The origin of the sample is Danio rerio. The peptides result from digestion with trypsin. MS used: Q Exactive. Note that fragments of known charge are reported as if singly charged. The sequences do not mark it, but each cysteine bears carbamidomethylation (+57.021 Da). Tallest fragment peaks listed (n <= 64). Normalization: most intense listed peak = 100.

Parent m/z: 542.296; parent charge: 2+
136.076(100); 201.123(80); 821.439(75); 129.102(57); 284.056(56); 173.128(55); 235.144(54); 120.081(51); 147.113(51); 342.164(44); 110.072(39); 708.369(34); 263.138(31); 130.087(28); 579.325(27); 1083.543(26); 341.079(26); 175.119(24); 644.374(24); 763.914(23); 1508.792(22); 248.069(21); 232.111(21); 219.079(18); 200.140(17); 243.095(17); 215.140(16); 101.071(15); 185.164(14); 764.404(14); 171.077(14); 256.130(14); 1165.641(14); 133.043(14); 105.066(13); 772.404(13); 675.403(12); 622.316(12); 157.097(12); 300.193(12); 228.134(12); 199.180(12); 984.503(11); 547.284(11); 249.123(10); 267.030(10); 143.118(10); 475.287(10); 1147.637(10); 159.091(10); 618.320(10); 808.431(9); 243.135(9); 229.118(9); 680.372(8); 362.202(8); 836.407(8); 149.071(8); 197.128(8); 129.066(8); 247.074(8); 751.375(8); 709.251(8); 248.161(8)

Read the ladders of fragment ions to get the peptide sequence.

The precursor ion at m/z 542.296 carries charge 2+, so its neutral mass is 1082.577 Da.

y fragments, read from the C-terminus, starting with one water and one proton (19.018):
y1 175.119: +156.101 = R
y 579.325: +404.206 = a gap that this step does not resolve
y 708.369: +129.044 = E
y 821.439: +113.070 = L/I
y 984.503: +163.064 = Y
Delta mass, final y ion to intact peptide (MH+): 99.08 = V

Sequence with mass gaps: VYLE(404.206 Da)R. Read L as L or I.

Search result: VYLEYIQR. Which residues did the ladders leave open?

Gap 404.206 -> YIQ (404.206)
Whole peptide: calculated 1082.576 Da, measured 1082.577.

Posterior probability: 99%
Peaks accounted for:
y1	175.12
y4	579.33
y5	708.37
y6	821.44
y7	984.50
b2	263.14
a2	235.14
Imm-Q	101.07
Imm-Y	136.08